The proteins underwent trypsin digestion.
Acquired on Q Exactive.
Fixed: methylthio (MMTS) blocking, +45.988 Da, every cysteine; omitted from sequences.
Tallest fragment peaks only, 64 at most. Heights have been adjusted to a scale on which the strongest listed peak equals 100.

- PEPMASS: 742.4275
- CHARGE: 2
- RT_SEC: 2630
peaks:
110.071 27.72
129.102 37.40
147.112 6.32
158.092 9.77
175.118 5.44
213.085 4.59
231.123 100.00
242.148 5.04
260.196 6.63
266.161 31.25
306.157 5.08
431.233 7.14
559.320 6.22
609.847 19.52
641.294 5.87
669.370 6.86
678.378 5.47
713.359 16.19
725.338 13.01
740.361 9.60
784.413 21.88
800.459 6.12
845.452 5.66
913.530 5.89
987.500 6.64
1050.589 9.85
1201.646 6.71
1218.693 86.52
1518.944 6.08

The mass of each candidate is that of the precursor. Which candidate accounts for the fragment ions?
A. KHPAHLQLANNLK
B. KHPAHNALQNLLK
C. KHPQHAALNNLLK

Option: A; peptide: KHPAHLQLANNLK. The matched b and y ions number 11 for A, 9 for B and 7 for C.

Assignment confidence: 0.99
Fragment assignments:
- y1, 147.112
- y2, 260.196
- y5, 559.320
- y7, 800.459
- y8, 913.530
- y9, 1050.589
- y11, 1218.693
- y11(2+), 609.847
- y12(2+), 678.378
- b2, 266.161
- b12(2+), 669.370
- y1-H2O, 129.102
- y11-NH3, 1201.646
- LQ internal, 242.148
- HPA internal, 306.157
- immonium H, 110.071